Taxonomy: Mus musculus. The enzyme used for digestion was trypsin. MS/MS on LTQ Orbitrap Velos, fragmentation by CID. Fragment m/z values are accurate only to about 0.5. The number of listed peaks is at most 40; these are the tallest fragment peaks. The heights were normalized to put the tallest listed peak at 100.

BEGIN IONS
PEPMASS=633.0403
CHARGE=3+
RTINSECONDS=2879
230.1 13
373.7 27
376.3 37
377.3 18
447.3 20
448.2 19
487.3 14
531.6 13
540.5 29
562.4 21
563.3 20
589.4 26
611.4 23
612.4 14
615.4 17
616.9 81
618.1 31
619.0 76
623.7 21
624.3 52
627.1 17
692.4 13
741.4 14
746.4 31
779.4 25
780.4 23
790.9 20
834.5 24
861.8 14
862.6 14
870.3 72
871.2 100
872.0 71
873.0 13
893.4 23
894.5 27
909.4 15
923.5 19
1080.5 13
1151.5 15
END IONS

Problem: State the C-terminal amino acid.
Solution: Arginine (R).

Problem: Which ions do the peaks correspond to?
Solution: 373.7: y4²⁺ or b5²⁺, 487.3: b3, 615.4: y3-H2O, 618.1: b4, 627.1: prec-H2O³⁺, 741.4: y10²⁺, 746.4: y4 or b5, 790.9: y11²⁺, 861.8: b11²⁺, 909.4: b6, 1151.5: b8 or y7

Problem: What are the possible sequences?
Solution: (tmt)-SVAMQYLELTK(tmt)R
Posterior probability: 99%

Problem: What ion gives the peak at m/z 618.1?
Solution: Assignment for m/z 618.1: b4, i.e. the first 4 residues (SVAM), charge 1+.

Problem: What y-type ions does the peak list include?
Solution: y10 and y11.

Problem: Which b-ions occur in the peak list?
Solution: b3, b4, b6 and b11.